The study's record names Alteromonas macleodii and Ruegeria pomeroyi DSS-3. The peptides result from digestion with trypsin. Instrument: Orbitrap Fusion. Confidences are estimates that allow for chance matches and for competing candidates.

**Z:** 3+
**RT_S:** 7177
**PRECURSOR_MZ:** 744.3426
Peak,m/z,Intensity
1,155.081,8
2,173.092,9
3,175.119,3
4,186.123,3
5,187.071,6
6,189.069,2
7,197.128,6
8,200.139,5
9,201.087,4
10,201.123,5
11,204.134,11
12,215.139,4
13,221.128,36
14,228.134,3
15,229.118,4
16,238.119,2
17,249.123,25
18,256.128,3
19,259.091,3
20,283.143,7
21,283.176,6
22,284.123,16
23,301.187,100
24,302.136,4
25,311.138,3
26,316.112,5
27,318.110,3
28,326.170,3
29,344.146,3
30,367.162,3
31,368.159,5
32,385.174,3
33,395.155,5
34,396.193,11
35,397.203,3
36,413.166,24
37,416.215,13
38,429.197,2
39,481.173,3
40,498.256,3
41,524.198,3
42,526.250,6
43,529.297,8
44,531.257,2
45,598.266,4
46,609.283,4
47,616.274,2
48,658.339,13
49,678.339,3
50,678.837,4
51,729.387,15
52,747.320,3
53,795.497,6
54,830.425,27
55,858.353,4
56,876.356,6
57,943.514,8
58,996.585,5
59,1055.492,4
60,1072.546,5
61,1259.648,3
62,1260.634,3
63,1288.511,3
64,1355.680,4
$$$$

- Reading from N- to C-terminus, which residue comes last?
  Lysine, symbol K.

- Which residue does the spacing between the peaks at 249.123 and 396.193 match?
  It works out to 147.070, which fits phenylalanine (F) (residue mass 147.068).

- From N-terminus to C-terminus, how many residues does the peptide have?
  A total of 20 residues.

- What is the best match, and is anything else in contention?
  TFFYGMEPGEEITAEIDPGK
Match confidence: 0.99

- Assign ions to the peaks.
  int(PG)	155.081
int(TA)	173.092
y2-H2O	186.123
int(GE)	187.071
int(GM)	189.069
int(IT-H2O)	197.128
int(AE)	201.087
int(ID-CO)	201.123
y2	204.134
int(IT)	215.139
a2	221.128
int(ID)	229.118
b2	249.123
int(EE)	259.091
int(FY-CO)	283.143
y3-H2O	283.176
int(EPG)	284.123
y3	301.187
int(TAE)	302.136
int(FY)	311.138
int(GEE)	316.112
int(GME)	318.110
int(IDP)	326.170
int(FYG)	368.159
b3	396.193
int(EPGE)	413.166
y4	416.215
int(GEEI)	429.197
int(YGME)	481.173
int(PGEEI)	526.250
y5	529.297
b5-H2O	598.266
b5	616.274
y6	658.339
y13 2+	678.339
y13 2+ 13C	678.837
y7	729.387
b6	747.320
y8	830.425
b7-H2O	858.353
b7	876.356
y9	943.514
y10	1072.546
b11	1288.511
y13	1355.680

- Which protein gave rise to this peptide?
  Pyruvate carboxylase (pyc, Q5LU87, Ruegeria pomeroyi), residues 1004 to 1023.